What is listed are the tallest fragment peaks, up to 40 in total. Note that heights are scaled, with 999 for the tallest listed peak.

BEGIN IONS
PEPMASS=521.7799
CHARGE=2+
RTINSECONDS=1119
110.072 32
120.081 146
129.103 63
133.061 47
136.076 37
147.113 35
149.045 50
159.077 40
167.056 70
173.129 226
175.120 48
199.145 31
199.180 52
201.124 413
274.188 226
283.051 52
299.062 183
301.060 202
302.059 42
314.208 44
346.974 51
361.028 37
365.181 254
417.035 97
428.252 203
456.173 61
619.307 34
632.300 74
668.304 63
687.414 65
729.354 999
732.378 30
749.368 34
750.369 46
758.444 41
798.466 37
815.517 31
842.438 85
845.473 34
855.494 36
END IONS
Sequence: SLIPNEDVR [99%]
Modified residues: none
Elemental formula: C44H75N13O16
Calculated mass: 1041.5455 Da
Mass error: -0.2 ppm
Explained intensity: 56%
Cleavages seen: 5 of 8
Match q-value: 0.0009
Precursor neutral mass: 1041.545 Da
Order not shown by the fragments: S1-L2, N5-D7
What each peak is: [(173.13, "a2"), (175.12, "y1"), (201.12, "b2"), (274.19, "y2"), (314.21, "b3"), (365.18, "y6²⁺"), (456.17, "PNED internal"), (632.30, "y5"), (729.35, "y6"), (842.44, "y7")]

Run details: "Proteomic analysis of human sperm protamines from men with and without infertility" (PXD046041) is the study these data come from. Source organism: Homo sapiens. Sample details: material: sperm; extract: acid-extracted protamines, gel bands of protamine 1 and 2. The proteins underwent trypsin digestion. Measurements were performed with Orbitrap Fusion Lumos as the instrument.